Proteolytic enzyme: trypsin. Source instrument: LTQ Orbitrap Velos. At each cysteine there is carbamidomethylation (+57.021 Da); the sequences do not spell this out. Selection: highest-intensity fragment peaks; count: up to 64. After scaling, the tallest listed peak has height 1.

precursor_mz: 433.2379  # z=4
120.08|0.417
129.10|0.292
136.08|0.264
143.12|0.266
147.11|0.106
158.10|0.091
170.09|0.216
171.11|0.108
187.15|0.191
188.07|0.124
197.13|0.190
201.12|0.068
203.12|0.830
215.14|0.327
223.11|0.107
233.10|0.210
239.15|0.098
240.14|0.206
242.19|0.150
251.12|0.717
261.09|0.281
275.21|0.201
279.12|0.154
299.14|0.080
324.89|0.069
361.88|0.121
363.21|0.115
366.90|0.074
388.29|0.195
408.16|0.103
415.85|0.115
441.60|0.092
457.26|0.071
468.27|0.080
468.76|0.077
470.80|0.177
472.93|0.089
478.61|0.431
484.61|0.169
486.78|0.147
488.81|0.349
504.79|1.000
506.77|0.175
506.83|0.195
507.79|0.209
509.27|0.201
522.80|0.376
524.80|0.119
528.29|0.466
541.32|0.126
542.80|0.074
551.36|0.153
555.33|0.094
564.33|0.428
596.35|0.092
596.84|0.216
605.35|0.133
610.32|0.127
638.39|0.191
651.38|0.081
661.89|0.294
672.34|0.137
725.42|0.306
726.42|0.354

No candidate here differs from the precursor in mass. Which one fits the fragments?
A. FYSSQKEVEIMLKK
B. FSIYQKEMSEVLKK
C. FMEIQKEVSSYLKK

C
A count of matched b and y ions gives 4 for A, 4 for B and 16 for C.

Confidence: 0.99
Fragment annotation: 251.12 a2, 528.29 y13 3+, 120.08 immonium F, 726.42 y12 2+, 725.42 y6, 661.89 y11 2+, 129.10 y1-H2O, 136.08 immonium Y, 596.84 y10-NH3 2+, 275.21 y2, 388.29 y3, 638.39 y5, 484.61 y12 3+, 279.12 b2, 551.36 y4, 605.35 y10 2+, 541.32 y9 2+, 363.21 y6 2+, 147.11 y1, 408.16 b3, 441.60 y11 3+, 596.35 y10-H2O 2+, 468.27 y8-H2O 2+, 468.76 y8-NH3 2+